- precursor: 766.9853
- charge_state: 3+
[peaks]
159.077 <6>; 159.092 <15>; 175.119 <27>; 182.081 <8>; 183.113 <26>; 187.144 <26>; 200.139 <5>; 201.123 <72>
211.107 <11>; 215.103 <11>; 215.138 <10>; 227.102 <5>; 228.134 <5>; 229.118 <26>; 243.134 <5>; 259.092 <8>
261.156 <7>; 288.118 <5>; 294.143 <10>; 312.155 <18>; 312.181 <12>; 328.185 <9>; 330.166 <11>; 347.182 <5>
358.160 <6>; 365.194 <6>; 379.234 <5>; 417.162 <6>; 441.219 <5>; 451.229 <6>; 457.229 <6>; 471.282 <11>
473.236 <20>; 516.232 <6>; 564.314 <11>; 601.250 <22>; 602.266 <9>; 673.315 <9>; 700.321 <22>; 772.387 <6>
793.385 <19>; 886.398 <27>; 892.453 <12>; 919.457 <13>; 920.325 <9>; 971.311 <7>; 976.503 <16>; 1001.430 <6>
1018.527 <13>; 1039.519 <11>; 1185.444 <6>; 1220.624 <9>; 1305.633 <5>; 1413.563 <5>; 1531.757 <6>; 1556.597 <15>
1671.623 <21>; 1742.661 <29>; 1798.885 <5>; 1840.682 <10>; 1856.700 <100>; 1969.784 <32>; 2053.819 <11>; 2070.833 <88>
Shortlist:
1) EVTINADTTC(+57.02)GNDWVC(+57.02)EHR with a sodium ion in place of a proton (+21.982 Da); the site is not settled (strong, 90%)
Matched peaks: 1856.700 [y15+], 2070.833 [y17+], 201.123 [a2+], 1969.784 [y16+], 1742.661 [y14+], 175.119 [y1+], 886.398 [y6+], 187.144 [int(TI-CO)], 229.118 [b2+], 700.321 [y5+], 601.250 [y4+], 1671.623 [y13+], 312.155 [b3-H2O+], 159.092 [immonium W], 1556.597 [y12+], 312.181 [y2+], 211.107 [b2-H2O+], 2053.819 [y17-NH3+], 330.166 [b3+], 215.138 [int(TI)], 1413.563 [b13+], 288.118 [int(ADT)], 200.139 [int(IN-CO)], 228.134 [int(IN)], 441.219 [y3+]

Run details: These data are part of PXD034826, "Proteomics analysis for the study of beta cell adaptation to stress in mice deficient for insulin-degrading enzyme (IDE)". Sample origin: Mus musculus. Experimental condition: strain: NOD; material: pancreatic islets. Cleaved with trypsin. Which instrument? timsTOF. Fragment peaks have been charge-reduced to 1+ wherever their charge could be determined.